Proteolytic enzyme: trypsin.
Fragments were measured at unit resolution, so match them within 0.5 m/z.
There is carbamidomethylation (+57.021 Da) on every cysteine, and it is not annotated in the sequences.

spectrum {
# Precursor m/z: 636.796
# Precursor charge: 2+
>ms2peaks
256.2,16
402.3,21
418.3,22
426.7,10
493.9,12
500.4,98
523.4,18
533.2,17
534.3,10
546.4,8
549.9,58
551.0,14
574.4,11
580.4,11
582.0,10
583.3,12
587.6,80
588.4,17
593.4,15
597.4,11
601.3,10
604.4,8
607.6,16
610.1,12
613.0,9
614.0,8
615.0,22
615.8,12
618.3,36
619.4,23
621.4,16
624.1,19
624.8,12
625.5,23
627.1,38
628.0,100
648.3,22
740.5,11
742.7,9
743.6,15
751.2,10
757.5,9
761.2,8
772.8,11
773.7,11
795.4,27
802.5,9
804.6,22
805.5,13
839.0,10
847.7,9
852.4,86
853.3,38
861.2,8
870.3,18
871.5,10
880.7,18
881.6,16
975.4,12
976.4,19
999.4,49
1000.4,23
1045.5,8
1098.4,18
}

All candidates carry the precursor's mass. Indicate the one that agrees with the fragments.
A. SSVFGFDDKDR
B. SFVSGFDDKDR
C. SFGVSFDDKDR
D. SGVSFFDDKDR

Final answer: A, SSVFGFDDKDR.

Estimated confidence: 0.99
Fragment ions: [(418.3, "y3"), (533.2, "y4"), (648.3, "y5"), (795.4, "y6"), (852.4, "y7"), (426.7, "y7++"), (999.4, "y8"), (500.4, "y8++"), (593.4, "y10++"), (256.2, "b3-H2O"), (549.9, "y9++ or b10++"), (1098.4, "b10 or y9"), (628.0, "precursor-H2O++"), (853.3, "y7 M+1"), (1000.4, "y8 M+1")]